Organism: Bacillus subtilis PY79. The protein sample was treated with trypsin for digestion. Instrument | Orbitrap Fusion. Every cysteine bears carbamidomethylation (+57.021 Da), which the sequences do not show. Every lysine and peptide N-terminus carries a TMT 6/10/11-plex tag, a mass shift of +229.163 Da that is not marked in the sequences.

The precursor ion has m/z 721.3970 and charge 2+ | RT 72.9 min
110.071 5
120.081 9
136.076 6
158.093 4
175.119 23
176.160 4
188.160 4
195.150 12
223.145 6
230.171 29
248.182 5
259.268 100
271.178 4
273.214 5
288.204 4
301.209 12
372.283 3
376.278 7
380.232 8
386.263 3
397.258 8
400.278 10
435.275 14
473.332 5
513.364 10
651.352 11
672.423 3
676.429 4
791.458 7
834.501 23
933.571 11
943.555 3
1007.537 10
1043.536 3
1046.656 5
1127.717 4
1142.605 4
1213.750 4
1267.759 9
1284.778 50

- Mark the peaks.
  Imm-F = 120.081, Imm-Y = 136.076, y1-NH3 = 158.093, y1 = 175.119, whole tag = 230.171, y2-NH3 = 271.178, a1 = 273.214, y2 = 288.204, b1 = 301.209, a2 = 372.283, b2 = 400.278, y3 = 435.275, b3 = 513.364, y5 = 651.352, b4 = 676.429, b5 = 791.458, b7 = 1007.537

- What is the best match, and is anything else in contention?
  #1 AVLYDTDFLR	0.99

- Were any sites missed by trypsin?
  Zero.

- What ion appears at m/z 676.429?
  Peak at m/z 676.429, assigned b4: the first 4 residues (AVLY), charge 1+.

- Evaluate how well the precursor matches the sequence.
  Against the calculated m/z of 721.3981, the error is -1.5 ppm.

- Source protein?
  3-dehydroquinate synthase (aroB, P31102), residues 162 to 171.